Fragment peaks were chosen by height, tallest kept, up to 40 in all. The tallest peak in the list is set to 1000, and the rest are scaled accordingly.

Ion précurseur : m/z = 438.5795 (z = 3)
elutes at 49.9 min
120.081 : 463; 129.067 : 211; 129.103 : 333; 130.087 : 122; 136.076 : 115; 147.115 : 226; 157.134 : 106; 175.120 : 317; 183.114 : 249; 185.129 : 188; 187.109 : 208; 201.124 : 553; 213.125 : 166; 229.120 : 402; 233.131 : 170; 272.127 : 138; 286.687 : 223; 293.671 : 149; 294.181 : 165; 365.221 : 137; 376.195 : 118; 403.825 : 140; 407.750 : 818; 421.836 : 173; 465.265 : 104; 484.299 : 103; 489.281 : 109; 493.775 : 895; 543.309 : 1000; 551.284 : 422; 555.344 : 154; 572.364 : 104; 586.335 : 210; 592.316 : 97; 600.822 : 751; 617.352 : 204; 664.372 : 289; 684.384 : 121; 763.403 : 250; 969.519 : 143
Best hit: LDVGDLEAGLRR
Certainty: confident, 99%
Elemental formula: C55H96N18O19
Mass error: +5.1 ppm
Matched intensity: 56%
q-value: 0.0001
Species: Saccharomyces cerevisiae
Observed mass: 1312.717 Da
Order taken from the database: L6-E7, A8-R11
Peaks accounted for: 175.120 y1 | 572.364 y5 | 286.687 y5++ | 407.750 y7++ | 465.265 y8++ | 493.775 y9++ | 543.309 y10++ | 600.822 y11++ | 229.120 b2 | 484.299 y4-NH3 | 555.344 y5-NH3 | 684.384 y6-NH3 | 969.519 y9-NH3 | 201.124 a2 | 129.067 int AG | 272.127 int DVG

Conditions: The sample originates from Saccharomyces cerevisiae. Recorded for this sample: material: mitochondria; genotype: fmp40 deletion; method: Orbitrap Exploris 480, DDA positive mode. Digestion enzyme: trypsin. Fragmentation | HCD.